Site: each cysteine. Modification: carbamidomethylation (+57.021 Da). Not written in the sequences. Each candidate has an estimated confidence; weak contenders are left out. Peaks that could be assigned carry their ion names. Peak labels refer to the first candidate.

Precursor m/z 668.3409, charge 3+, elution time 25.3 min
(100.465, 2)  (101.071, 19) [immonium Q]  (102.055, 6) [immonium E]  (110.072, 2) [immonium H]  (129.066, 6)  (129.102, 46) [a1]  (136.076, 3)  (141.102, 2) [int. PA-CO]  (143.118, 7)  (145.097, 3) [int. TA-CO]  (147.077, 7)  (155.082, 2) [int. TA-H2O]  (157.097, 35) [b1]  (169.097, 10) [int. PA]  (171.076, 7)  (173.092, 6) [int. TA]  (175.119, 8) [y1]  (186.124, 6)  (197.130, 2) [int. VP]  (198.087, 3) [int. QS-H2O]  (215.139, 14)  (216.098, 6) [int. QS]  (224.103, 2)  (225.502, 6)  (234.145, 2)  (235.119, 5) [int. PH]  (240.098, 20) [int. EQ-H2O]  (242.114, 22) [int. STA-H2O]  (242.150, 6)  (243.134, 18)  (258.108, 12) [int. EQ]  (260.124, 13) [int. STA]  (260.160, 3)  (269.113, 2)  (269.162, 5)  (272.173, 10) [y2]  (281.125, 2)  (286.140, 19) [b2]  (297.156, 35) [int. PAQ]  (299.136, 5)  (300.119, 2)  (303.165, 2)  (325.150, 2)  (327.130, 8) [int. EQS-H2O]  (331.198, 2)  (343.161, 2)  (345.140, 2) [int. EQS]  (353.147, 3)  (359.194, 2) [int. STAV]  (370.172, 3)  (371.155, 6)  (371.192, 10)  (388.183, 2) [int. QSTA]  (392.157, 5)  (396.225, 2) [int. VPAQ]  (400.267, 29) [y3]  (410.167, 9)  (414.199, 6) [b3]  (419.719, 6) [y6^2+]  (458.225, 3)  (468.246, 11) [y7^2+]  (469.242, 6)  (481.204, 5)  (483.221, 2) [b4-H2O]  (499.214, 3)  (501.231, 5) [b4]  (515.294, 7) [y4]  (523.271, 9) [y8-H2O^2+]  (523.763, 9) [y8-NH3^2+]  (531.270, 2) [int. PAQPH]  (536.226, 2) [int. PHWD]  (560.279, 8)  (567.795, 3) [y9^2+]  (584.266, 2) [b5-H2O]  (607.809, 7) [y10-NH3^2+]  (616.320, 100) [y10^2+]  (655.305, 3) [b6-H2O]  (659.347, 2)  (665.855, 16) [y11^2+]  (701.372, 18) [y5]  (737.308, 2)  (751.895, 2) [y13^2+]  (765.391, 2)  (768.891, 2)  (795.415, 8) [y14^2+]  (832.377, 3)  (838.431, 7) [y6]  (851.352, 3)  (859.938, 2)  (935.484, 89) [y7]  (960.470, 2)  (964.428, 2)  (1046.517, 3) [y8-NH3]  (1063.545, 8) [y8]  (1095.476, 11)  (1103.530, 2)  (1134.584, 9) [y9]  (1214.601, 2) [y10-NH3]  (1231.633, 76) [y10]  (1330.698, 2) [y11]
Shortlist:
1. [Carbamyl]-LEQSTAVPAQPHWDKPR: very likely, 90%
PTMs: carbamylation on the N-terminus; Formula: C88H135N27O27; Theoretical neutral mass: 2002.0021 Da; Share of listed intensity explained: 78%; Measured neutral mass: 2002.001 Da

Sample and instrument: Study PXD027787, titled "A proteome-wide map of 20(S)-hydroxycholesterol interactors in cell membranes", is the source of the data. Sample: Mus musculus. Sample conditions: strain: NIH3T3; material: cell lysate; extract: biotinylated 20(S)-hydroxycholesterol probe pulldown. The protease used was trypsin. Ion dissociation was performed by HCD.